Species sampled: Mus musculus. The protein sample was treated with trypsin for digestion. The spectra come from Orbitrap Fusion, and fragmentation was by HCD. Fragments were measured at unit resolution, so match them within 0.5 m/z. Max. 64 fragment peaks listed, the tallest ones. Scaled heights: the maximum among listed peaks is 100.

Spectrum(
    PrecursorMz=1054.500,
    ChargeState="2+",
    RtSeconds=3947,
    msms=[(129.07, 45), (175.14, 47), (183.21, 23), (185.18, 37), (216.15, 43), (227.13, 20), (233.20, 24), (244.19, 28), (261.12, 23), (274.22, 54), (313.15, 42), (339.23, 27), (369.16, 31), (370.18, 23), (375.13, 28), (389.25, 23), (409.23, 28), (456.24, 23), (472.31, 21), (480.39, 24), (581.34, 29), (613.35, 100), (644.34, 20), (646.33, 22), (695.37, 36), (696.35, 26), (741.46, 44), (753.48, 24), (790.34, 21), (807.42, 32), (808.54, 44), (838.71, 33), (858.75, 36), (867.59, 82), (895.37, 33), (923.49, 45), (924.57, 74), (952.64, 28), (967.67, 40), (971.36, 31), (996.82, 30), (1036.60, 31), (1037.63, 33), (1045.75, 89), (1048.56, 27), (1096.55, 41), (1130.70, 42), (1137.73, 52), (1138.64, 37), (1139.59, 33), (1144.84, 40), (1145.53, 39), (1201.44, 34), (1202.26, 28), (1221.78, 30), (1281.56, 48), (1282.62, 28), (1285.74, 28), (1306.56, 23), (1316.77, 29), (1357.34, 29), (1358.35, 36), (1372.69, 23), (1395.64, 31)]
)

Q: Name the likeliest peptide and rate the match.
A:
* FINPIQNGQCADSTMVDVR (99%)

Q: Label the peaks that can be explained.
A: {"y1": 175.14, "y2": 274.22, "y3": 389.25, "y7": 807.42, "y10": 1096.55, "y12": 1281.56, "y13": 1395.64, "y17++": 924.57, "b2": 261.12, "b3": 375.13, "b4": 472.31, "y7-NH3": 790.34, "y14-H2O++": 753.48, "b6-H2O": 695.37, "a2": 233.20, "y16++ or b8-NH3": 867.59, "precursor-H2O++": 1045.75, "y12 isotope": 1282.62}

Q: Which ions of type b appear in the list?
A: b2, b3 and b4.

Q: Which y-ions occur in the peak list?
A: y1, y2, y3, y7, y10, y12, y13 and y17.

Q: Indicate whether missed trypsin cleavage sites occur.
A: There are none.